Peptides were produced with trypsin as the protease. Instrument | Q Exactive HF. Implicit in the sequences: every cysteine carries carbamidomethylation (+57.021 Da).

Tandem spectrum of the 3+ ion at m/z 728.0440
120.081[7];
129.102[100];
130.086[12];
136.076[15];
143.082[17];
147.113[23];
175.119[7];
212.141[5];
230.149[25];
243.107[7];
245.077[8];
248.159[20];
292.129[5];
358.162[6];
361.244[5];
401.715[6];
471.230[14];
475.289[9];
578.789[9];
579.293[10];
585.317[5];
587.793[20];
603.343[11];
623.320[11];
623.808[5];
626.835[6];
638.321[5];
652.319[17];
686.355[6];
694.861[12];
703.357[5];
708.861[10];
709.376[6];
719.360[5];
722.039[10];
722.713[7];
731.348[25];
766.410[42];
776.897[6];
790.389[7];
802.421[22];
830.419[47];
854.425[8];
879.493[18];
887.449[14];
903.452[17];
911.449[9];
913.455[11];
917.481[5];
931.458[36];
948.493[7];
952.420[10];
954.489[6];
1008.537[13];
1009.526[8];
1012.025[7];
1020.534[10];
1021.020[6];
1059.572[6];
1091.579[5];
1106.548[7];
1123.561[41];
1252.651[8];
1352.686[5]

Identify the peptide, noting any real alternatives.
AAGDRPYVTKDELYQNLTK - 0.99

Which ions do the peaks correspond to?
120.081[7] [unassigned];
129.102[100] [y1-H2O];
130.086[12] [y1-NH3];
136.076[15] [Y immonium];
143.082[17] [b2];
147.113[23] [y1];
175.119[7] [unassigned];
212.141[5] [unassigned];
230.149[25] [y2-H2O];
243.107[7] [QN internal];
245.077[8] [DE internal];
248.159[20] [y2];
292.129[5] [YQ internal];
358.162[6] [DEL internal];
361.244[5] [y3];
401.715[6] [unassigned];
471.230[14] [b5];
475.289[9] [y4];
578.789[9] [b11-H2O^2];
579.293[10] [b11-NH3^2];
585.317[5] [unassigned];
587.793[20] [b11^2];
603.343[11] [y5];
623.320[11] [unassigned];
623.808[5] [unassigned];
626.835[6] [unassigned];
638.321[5] [unassigned];
652.319[17] [b12^2];
686.355[6] [unassigned];
694.861[12] [unassigned];
703.357[5] [a7];
708.861[10] [b13^2];
709.376[6] [unassigned];
719.360[5] [unassigned];
722.039[10] [precursor-H2O^3];
722.713[7] [unassigned];
731.348[25] [b7];
766.410[42] [y6];
776.897[6] [unassigned];
790.389[7] [b14^2];
802.421[22] [a8];
830.419[47] [b8];
854.425[8] [b15^2];
879.493[18] [y7];
887.449[14] [unassigned];
903.452[17] [unassigned];
911.449[9] [b16^2];
913.455[11] [b9-H2O];
917.481[5] [unassigned];
931.458[36] [b9];
948.493[7] [unassigned];
952.420[10] [unassigned];
954.489[6] [unassigned];
1008.537[13] [y8];
1009.526[8] [unassigned];
1012.025[7] [y17-NH3^2];
1020.534[10] [y17^2];
1021.020[6] [unassigned];
1059.572[6] [b10];
1091.579[5] [unassigned];
1106.548[7] [y9-NH3];
1123.561[41] [y9];
1252.651[8] [unassigned];
1352.686[5] [y11]

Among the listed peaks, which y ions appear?
y1, y2, y3, y4, y5, y6, y7, y8, y9, y11 and y17.

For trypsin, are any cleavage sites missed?
After K10; 1 in total.

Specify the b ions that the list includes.
b2, b5, b7, b8, b9, b10, b11, b12, b13, b14, b15 and b16.